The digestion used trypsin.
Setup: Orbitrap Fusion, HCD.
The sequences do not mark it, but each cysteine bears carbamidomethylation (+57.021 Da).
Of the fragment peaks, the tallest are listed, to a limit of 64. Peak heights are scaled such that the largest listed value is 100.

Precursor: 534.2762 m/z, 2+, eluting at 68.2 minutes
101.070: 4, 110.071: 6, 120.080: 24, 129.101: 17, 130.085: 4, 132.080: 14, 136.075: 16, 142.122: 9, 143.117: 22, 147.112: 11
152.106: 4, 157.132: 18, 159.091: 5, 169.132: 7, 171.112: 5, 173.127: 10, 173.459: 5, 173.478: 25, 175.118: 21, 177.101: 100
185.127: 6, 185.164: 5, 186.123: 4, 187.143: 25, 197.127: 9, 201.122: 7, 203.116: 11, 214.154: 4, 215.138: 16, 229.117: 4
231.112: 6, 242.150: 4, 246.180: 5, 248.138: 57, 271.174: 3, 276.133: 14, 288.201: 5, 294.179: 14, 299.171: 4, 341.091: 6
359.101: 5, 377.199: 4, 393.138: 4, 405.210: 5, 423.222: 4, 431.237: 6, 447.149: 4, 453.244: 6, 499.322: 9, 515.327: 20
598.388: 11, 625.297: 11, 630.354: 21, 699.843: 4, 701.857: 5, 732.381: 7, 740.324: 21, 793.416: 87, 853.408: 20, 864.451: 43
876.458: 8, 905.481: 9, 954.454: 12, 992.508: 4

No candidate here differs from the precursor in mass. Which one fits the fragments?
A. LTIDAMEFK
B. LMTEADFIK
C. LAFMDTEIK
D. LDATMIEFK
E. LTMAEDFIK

Answer: A, LTIDAMEFK.

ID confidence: very high
Peak identities:
ion	m/z
imm. F	120.080
y1-H2O	129.101
y1-NH3	130.085
y1	147.112
a2	187.143
b2-H2O	197.127
b2	215.138
y2	294.179
y3-H2O	405.210
y3	423.222
internal DAME	447.149
y5	625.297
y6	740.324
y7	853.408
y8	954.454